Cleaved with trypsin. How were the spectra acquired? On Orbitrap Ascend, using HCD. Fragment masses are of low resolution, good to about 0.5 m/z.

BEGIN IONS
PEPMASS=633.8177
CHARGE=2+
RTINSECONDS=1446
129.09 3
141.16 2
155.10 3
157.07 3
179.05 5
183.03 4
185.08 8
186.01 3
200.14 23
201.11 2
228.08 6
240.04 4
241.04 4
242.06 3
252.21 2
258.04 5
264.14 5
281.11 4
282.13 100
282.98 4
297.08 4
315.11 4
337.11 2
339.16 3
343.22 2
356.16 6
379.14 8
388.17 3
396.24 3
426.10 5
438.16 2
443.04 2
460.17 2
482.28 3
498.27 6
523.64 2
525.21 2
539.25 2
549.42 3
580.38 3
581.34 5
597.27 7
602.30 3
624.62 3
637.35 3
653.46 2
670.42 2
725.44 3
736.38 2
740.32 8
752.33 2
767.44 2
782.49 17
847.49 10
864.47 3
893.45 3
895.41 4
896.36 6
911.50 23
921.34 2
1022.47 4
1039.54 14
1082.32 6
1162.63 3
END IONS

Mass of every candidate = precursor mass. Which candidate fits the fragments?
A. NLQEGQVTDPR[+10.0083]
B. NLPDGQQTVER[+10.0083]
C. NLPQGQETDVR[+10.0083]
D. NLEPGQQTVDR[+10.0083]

NLQEGQVTDPR[+10.0083], candidate A. Counting the matched b and y ions gives 12 for A, 4 for B, 7 for C and 7 for D.

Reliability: near certain
Fragment annotation: 282.13 is y2; 911.50 is y8; 200.14 is a2; 782.49 is y7; 1039.54 is y9; 379.14 is y3-18; 185.08 is y1; 597.27 is y5; 228.08 is b2; 356.16 is b3; 498.27 is y4; 264.14 is y2-18; 1022.47 is y9-17; 339.16 is b3-17; 725.44 is y6; 893.45 is y8-18; 752.33 is b7-17; 670.42 is b6; 525.21 is b5-17